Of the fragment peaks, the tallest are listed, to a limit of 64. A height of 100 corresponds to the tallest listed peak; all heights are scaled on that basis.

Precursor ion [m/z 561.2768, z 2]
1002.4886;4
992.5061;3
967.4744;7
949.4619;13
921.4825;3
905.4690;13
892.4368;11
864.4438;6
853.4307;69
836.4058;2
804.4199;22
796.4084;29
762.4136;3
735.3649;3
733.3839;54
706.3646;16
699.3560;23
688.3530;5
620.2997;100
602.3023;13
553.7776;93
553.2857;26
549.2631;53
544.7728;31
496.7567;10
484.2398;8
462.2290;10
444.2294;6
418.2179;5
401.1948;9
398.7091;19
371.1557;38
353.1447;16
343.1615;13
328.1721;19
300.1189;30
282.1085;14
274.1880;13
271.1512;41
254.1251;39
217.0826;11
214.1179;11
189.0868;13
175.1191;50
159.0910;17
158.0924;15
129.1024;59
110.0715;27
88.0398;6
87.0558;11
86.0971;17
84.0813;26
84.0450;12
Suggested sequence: ESTALASTGER
Assignment confidence: 99%
PTMs: none
Formula: C44H76N14O20
Monoisotopic mass: 1120.5360 Da
Mass error: +2.7 ppm
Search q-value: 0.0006
Protein match: PHD finger protein 3 (Phf3, B2RQG2)
Position in protein: 858-868
Taxon: Mus musculus
Observed mass: 1120.539 Da
Order not fixed by the main ion series: T8-E10
Matched peaks: imm E-H2O (84.0450), imm L/I (86.0971), y1-NH3+ (158.0924), y1+ (175.1191), a2+ (189.0868), b2+ (217.0826), b3-H2O+ (300.1189), b4-H2O+ (371.1557), y9-H2O++ (444.2294), y4+ (462.2290), b5-H2O+ (484.2398), y10++ (496.7567), y5+ (549.2631), y6+ (620.2997), y7+ (733.3839), y8+ (804.4199), y9+ (905.4690), y10+ (992.5061)

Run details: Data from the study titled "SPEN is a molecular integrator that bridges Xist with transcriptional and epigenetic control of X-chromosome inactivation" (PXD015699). Sample from Mus musculus. Peptides were produced with trypsin as the protease. Instrument used: Q Exactive HF-X. Fragmentation used: HCD.